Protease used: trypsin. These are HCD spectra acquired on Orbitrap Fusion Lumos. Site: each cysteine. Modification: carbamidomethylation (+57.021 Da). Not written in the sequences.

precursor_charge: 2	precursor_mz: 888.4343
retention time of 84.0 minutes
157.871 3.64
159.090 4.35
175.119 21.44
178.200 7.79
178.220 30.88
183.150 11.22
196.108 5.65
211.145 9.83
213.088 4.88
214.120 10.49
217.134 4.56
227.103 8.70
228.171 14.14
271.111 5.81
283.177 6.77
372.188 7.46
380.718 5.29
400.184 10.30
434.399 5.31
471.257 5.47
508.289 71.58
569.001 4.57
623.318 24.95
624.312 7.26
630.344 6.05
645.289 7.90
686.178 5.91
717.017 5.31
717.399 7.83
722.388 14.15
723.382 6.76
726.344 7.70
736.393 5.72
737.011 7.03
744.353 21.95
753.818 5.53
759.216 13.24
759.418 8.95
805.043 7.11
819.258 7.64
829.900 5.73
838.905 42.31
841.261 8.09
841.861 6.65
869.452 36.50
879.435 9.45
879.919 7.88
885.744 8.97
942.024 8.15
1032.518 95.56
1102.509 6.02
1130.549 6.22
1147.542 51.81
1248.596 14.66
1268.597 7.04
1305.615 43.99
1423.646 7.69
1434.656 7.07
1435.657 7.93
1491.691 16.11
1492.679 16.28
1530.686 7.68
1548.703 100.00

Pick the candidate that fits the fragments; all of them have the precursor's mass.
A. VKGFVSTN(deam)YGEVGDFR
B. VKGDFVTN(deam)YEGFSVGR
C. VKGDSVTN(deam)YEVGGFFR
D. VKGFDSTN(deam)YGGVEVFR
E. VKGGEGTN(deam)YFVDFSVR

E fits best.

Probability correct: 0.99
What each peak is: {"175.119": "y1", "211.145": "b2-NH3", "228.171": "b2", "372.188": "internal KGGE", "471.257": "b5", "508.289": "y4", "623.318": "y5", "722.388": "y6", "726.344": "b8-H2O", "744.353": "b8", "829.900": "y15-H2O²⁺", "838.905": "y15²⁺", "869.452": "y7", "879.435": "precursor-H2O²⁺", "879.919": "precursor-NH3²⁺", "1032.518": "y8", "1147.542": "y9", "1248.596": "y10", "1268.597": "b12", "1305.615": "y11", "1434.656": "y12", "1435.657": "y12 iso1", "1491.691": "y13", "1530.686": "y14-H2O", "1548.703": "y14"}